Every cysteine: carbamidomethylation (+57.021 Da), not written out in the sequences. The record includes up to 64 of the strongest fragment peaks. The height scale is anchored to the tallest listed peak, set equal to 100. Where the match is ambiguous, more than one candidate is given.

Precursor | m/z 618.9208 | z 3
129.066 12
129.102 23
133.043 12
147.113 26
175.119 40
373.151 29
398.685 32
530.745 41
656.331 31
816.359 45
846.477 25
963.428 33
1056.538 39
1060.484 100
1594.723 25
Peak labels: y1 +R 175.119, y5 656.331, y6 +C 816.359, y7 +F 963.428, y8 +P 1060.484, y8(2+) 530.745, imm C(cam) 133.043
Sequence: TNCCSATPFCNMVHR
Match probability: 0.90
Modifications: only the fixed ones
Calculated monoisotopic mass: 1853.7430 Da
Precursor mass error: -1.3 ppm
Share of listed intensity explained: 59%
Bond coverage: 5 of 14
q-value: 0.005

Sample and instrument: Source organism: Rattus norvegicus. Experimental condition: method: nanoLC-MS/MS, data-dependent acquisition, label-free. The protease used was trypsin.